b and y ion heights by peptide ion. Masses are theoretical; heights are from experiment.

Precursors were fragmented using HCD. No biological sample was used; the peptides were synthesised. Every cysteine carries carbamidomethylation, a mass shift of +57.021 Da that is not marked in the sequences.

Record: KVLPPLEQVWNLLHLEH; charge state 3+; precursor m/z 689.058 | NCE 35
{156.08, 100} <y1>
{228.17, 9} <b2>
{285.12, 13} <y2>
{341.25, 33} <b3>
{389.25, 4} <b7 2+>
{398.20, 19} <y3>
{438.31, 3} <b4>
{453.28, 2} <b8 2+>
{502.81, 3} <b9 2+>
{531.28, 3} <y8 2+>
{535.26, 28} <y4>
{595.85, 3} <b10 2+>
{648.35, 16} <y5>
{648.44, 8} <b6>
{761.43, 12} <y6>
{765.91, 3} <y12 2+>
{777.49, 11} <b7>
{814.43, 10} <y13 2+>
{862.96, 66} <y14 2+>
{875.47, 14} <y7>
{905.55, 15} <b8>
{919.50, 6} <y15 2+>
{955.55, 3} <b16 2+>
{1004.61, 11} <b9>
{1061.55, 18} <y8>
{1160.62, 5} <y9>

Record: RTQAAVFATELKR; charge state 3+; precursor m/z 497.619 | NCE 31
{175.12, 13} <y1>
{193.61, 1} <b3 2+>
{229.13, 5} <b4 2+>
{258.16, 1} <b2>
{264.65, 14} <b5 2+>
{273.17, 2} <y4 2+>
{303.21, 6} <y2>
{314.18, 8} <b6 2+>
{323.70, 18} <y5 2+>
{359.22, 13} <y6 2+>
{386.21, 8} <b3>
{387.72, 6} <b7 2+>
{416.30, 17} <y3>
{423.24, 3} <b8 2+>
{432.75, 28} <y7 2+>
{457.25, 28} <b4>
{473.76, 2} <b9 2+>
{482.28, 4} <y8 2+>
{528.29, 76} <b5>
{545.34, 23} <y4>
{627.36, 100} <b6>
{646.39, 63} <y5>
{717.43, 56} <y6>
{774.43, 26} <b7>
{845.46, 10} <b8>
{864.49, 41} <y7>
{946.51, 2} <b9>
{963.56, 6} <y8>
{1075.55, 2} <b10>

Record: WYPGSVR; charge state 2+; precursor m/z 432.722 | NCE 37
{175.12, 27} <y1>
{258.15, 11} <y5 2+>
{274.19, 3} <y2>
{361.22, 4} <y3>
{418.24, 28} <y4>
{515.29, 100} <y5>
{678.36, 8} <y6>

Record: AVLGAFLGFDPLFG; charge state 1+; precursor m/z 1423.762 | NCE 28
{171.11, 4} <b2>
{223.11, 6} <y2>
{284.20, 5} <b3>
{336.19, 3} <y3>
{341.22, 14} <b4>
{412.26, 42} <b5>
{433.24, 62} <y4>
{548.27, 13} <y5>
{559.32, 100} <b6>
{672.41, 42} <b7>
{729.43, 34} <b8>
{752.36, 6} <y7>
{865.45, 19} <y8>
{876.50, 17} <b9>
{991.52, 28} <b10>
{1012.51, 7} <y9>
{1088.58, 5} <b11>
{1140.57, 1} <y11>
{1201.66, 7} <b12>
{1253.66, 3} <y12>
{1348.73, 5} <b13>

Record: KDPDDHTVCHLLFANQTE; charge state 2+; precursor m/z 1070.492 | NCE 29
{148.06, 10} <y1>
{244.13, 26} <b2>
{377.17, 17} <y3>
{456.21, 25} <b4>
{491.21, 25} <y4>
{562.25, 28} <y5>
{571.24, 60} <b5>
{603.25, 22} <b10 2+>
{659.80, 44} <b11 2+>
{708.29, 22} <b6>
{709.32, 31} <y6>
{716.34, 57} <b12 2+>
{716.85, 12} <y12 2+>
{789.87, 52} <b13 2+>
{809.34, 14} <b7>
{822.40, 21} <y7>
{825.39, 66} <b14 2+>
{882.41, 58} <b15 2+>
{908.41, 25} <b8>
{946.44, 72} <b16 2+>
{948.93, 100} <y16 2+>
{996.97, 38} <b17 2+>
{1068.44, 16} <b9>
{1072.54, 14} <y9>
{1205.50, 14} <b10>
{1232.57, 12} <y10>
{1318.58, 32} <b11>
{1431.67, 23} <b12>
{1578.74, 7} <b13>

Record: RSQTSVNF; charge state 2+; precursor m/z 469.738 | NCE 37
{166.09, 67} <y1>
{237.13, 2} <b4 2+>
{244.14, 10} <b2>
{280.13, 19} <y2>
{372.20, 19} <b3>
{473.25, 22} <b4>
{560.28, 100} <b5>
{659.35, 49} <b6>
{773.39, 42} <b7>

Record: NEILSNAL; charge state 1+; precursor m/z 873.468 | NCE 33
{203.14, 3} <y2>
{244.09, 100} <b2>
{317.18, 3} <y3>
{357.18, 93} <b3>
{404.21, 3} <y4>
{470.26, 8} <b4>
{557.29, 2} <b5>
{742.37, 7} <b7>

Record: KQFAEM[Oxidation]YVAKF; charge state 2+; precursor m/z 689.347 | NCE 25
{166.09, 5} <y1>
{257.16, 8} <b2>
{294.18, 44} <y2>
{365.22, 31} <y3>
{376.18, 4} <b6 2+>
{404.23, 8} <b3>
{457.71, 5} <b7 2+>
{464.29, 5} <y4>
{475.27, 7} <b4>
{507.24, 8} <b8 2+>
{542.76, 3} <b9 2+>
{604.31, 8} <b5>
{606.81, 9} <b10 2+>
{625.30, 15} <y10 2+>
{627.35, 7} <y5>
{751.34, 9} <b6>
{774.39, 7} <y6>
{903.43, 9} <y7>
{914.41, 20} <b7>
{974.47, 19} <y8>
{1013.48, 63} <b8>
{1084.51, 100} <b9>
{1121.53, 52} <y9>
{1249.59, 31} <y10>